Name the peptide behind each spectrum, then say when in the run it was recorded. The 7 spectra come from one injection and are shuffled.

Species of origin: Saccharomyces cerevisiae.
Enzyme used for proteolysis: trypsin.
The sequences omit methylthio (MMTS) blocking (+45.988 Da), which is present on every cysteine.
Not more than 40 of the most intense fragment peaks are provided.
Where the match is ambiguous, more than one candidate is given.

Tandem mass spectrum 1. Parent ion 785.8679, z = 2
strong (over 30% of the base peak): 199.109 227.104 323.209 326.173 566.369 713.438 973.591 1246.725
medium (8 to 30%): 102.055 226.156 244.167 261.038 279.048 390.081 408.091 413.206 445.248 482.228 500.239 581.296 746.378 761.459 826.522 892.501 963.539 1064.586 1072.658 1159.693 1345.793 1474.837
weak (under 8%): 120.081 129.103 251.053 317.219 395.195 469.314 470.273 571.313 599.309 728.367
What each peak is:
ion	m/z
y3	317.219
y7	761.459
y8	892.501
y9	963.539
y10	1064.586
b2	279.048
b3	408.091
y1-18	129.103
b2-18	261.038
b3-18	390.081
a1	102.055
a2	251.053
Imm-F	120.081
Best match: ECEVTAMPTFVLGK
ID confidence: 99%
RT (min): 74.3

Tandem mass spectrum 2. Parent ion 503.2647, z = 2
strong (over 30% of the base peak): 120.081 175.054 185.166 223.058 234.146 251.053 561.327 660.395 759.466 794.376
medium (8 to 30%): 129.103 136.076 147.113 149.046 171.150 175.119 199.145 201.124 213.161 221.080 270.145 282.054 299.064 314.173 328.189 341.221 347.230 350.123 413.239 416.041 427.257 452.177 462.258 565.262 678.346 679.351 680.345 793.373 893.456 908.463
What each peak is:
ion	m/z
y1	175.119
y3	452.177
y4	565.262
y5	678.346
y6	793.373
b2	213.161
b3	328.189
a2	185.166
Best match: LVDILCQR
ID confidence: 99%
RT (min): 55.5

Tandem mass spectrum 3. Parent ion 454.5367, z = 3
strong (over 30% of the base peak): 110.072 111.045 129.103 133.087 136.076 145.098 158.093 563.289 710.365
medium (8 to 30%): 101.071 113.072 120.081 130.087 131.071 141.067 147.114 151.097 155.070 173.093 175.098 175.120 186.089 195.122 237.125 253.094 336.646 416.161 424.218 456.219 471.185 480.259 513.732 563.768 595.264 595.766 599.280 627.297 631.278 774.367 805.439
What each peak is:
ion	m/z
y1	175.120
y4	480.259
y5	627.297
y6	774.367
y7^2+	456.219
y8^2+	513.732
y9^2+	595.264
b2	173.093
y1-17	158.093
y6-64	710.365
y7-64^2+	424.218
a2	145.098
internal DH	253.094
internal YDH	416.161
Imm-H	110.072
Imm-F	120.081
Imm-Y	136.076
y9^2+ M+1	595.766
Best match: TAYDHFM(ox)FSAR
ID confidence: 99%
RT (min): 35.8

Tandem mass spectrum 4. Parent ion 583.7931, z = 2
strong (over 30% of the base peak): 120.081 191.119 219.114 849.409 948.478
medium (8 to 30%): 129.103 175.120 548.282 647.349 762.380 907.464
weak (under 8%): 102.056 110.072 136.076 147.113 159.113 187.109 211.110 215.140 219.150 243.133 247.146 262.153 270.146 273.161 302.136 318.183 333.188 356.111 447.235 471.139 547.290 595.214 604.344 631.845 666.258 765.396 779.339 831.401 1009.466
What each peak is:
ion	m/z
y1	175.120
y2	262.153
y3	333.188
y4	447.235
y5	548.282
y6	647.349
y7	762.380
y8	849.409
y9	948.478
b2	219.114
b3	318.183
y8-18	831.401
a2	191.119
internal VS-28	159.113
internal VS	187.109
internal FV-28	219.150
internal FV	247.146
internal VSD	302.136
Imm-F	120.081
Best match: AFVSDVTNASR
ID confidence: 99%
RT (min): 26.1

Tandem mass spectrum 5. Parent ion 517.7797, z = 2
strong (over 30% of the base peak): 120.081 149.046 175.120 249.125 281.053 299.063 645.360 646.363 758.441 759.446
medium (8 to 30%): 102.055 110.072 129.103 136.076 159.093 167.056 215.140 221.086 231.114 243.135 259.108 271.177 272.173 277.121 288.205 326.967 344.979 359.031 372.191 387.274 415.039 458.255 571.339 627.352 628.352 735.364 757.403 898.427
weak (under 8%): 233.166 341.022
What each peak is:
ion	m/z
y1	175.120
y2	288.205
y3	387.274
y5	645.360
y6	758.441
b2	277.121
y2-17	271.177
y5-18	627.352
b2-18	259.108
b3-18	372.191
a1	102.055
a2	249.125
Imm-F	120.081
Best match: EFIEEVLR
ID confidence: 99%
RT (min): 54.5

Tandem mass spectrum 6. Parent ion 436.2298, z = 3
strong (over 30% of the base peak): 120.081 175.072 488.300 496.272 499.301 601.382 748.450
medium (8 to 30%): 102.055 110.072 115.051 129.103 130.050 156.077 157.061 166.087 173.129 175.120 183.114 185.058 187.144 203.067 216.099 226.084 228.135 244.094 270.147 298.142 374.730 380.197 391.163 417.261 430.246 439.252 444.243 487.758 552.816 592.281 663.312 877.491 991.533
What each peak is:
ion	m/z
y1	175.120
y3	417.261
y4	488.300
y5	601.382
y6	748.450
y6^2+	374.730
y7	877.491
y7^2+	439.252
y8	991.533
y8^2+	496.272
y9^2+	552.816
b2	203.067
y7-18^2+	430.246
y8-17^2+	487.758
b2-18	185.058
b3-18	298.142
a2	175.072
internal NE-28	216.099
internal NE-18	226.084
internal IN	228.135
internal NE	244.094
internal NEF	391.163
Imm-E	102.055
Imm-F	120.081
Best match: DSINEFLANKR
ID confidence: 99%
RT (min): 40.1

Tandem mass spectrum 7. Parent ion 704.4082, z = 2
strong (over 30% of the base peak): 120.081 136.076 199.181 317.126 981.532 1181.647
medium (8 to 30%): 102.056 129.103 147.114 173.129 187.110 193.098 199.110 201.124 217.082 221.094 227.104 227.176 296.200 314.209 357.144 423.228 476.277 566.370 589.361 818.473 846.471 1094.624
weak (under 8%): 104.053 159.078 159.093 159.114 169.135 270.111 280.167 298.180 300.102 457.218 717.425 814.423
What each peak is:
ion	m/z
y1	147.114
y4	476.277
y5	589.361
y6	717.425
y7	818.473
y8	981.532
y9	1094.624
y10	1181.647
b2	227.176
b3	314.209
y1-18	129.103
b3-18	296.200
a2	199.181
internal IS-28	173.129
internal IS	201.124
internal SE	217.082
Imm-E	102.056
Imm-Y	136.076
Best match: LISIYTQLSELK
ID confidence: 99%
RT (min): 70.1